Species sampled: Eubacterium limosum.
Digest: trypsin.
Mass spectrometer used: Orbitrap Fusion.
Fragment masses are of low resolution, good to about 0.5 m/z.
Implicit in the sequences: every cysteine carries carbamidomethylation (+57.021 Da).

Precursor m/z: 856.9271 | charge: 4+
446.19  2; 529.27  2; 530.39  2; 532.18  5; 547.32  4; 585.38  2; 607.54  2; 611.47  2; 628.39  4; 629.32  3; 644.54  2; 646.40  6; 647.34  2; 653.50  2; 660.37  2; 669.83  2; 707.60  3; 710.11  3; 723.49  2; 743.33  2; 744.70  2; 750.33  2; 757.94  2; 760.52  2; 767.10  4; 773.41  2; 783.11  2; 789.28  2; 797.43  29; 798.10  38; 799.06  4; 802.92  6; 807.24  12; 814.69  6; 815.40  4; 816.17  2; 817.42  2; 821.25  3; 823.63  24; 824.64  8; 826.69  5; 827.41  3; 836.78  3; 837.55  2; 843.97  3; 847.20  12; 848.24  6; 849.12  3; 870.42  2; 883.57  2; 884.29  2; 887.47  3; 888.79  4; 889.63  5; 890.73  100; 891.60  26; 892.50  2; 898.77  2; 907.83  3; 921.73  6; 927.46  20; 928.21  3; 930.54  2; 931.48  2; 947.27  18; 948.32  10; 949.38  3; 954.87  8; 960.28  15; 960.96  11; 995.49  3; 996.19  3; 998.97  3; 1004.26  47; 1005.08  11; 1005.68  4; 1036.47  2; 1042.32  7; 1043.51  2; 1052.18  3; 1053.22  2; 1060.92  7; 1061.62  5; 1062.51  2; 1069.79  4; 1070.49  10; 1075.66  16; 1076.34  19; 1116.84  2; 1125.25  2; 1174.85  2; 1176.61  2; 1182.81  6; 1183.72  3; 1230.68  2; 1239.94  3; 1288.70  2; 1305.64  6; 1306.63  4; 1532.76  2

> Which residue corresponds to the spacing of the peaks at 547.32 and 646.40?
Here the gap is 99.08, a match for valine (V) with its residue mass of 99.07.

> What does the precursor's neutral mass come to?
The value is 3423.679 Da, the product of (m/z − 1.00728) and 4.

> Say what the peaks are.
890.73 y17++; 1004.26 y19++; 797.43 y15++; 823.63 b15++; 927.46 y26+++; 1076.34 y10; 947.27 y18++; 1075.66 y30+++; 960.28 y27+++; 847.20 y16++; 646.40 b6; 1305.64 b12; 547.32 b5; 1306.63 b12 M+1; 1532.76 b14; 647.34 b6 M+1

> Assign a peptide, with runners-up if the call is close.
TVTNMVNGMLDELNISVPVALHLDHGSYEGAK [0.99]